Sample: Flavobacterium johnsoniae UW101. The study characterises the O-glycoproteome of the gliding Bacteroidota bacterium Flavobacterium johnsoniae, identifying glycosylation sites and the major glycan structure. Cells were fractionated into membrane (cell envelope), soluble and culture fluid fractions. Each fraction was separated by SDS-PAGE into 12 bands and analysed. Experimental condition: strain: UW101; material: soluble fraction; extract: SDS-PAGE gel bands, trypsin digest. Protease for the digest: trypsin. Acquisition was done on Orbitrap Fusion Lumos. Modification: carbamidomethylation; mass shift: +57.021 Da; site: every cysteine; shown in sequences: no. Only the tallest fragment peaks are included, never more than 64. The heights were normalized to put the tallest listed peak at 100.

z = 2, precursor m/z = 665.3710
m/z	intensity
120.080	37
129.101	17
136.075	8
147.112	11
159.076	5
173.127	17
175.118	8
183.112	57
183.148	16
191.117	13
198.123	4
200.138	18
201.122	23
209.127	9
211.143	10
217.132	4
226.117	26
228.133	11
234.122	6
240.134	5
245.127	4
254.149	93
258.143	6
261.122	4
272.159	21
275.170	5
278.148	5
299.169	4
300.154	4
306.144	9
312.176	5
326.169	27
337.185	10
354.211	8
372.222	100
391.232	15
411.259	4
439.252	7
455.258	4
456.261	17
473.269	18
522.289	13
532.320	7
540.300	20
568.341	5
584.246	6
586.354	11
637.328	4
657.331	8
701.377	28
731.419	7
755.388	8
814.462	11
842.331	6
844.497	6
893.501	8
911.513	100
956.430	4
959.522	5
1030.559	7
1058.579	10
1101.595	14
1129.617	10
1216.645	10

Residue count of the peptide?
It has 12 residues.

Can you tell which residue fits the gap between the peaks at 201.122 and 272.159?
For a gap of 71.037, the match is alanine (A), with residue mass 71.037.

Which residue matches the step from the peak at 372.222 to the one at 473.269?
Between the peaks lies a gap of 101.047, matching threonine (T), for which the residue mass is 101.048.

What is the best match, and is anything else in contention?
ISAFPIDLTPQK (confidence 0.99)

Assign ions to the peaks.
imm F at 120.080, y1-H2O at 129.101, y1 at 147.112, SA internal at 159.076, a2 at 173.127, b2-H2O at 183.112, PI-CO internal at 183.148, PQ-CO internal at 198.123, b2 at 201.122, PI internal at 211.143, FP-CO internal at 217.132, PQ internal at 226.117, FP internal at 245.127, b3-H2O at 254.149, y2-NH3 at 258.143, b3 at 272.159, y2 at 275.170, SAF internal at 306.144, PID internal at 326.169, y3-H2O at 354.211, y3 at 372.222, PIDL internal at 439.252, y4-H2O at 455.258, y8++ at 456.261, y4 at 473.269, PIDLT internal at 540.300, y5-H2O at 568.341, y5 at 586.354, y6 at 701.377, y7 at 814.462, y8-H2O at 893.501, y8 at 911.513, y9 at 1058.579, y10 at 1129.617, y11 at 1216.645

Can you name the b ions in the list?
b2 and b3.

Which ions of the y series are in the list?
y1, y2, y3, y4, y5, y6, y7, y8, y9, y10 and y11.